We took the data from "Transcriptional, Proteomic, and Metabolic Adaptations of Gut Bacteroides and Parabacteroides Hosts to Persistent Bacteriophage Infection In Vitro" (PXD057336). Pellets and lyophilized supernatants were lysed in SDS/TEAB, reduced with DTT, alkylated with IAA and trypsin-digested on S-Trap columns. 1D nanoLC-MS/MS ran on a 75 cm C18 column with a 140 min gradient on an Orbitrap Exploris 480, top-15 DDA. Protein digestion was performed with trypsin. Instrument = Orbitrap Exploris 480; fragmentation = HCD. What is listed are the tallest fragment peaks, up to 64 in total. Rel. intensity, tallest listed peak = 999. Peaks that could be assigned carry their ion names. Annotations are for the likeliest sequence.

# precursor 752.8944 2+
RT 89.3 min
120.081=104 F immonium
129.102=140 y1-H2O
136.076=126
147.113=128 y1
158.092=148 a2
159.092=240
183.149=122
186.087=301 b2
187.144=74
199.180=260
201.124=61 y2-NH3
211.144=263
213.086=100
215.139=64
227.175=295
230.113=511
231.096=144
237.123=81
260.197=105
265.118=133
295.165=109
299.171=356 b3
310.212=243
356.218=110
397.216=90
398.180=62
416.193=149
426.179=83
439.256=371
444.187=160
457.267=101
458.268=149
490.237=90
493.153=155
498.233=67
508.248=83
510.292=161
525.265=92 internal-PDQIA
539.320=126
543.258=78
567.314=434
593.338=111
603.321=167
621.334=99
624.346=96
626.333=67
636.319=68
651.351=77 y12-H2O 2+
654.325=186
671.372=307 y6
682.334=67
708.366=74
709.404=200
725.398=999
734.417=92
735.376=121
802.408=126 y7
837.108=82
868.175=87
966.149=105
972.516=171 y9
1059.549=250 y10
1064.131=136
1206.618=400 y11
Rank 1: NAIFSGLMPDQIAK [0.99]
Molecular formula: C67H109N17O20S | Theoretical neutral mass: 1503.7755 Da | Precursor mass error: -0.9 ppm | Matched intensity: 25% | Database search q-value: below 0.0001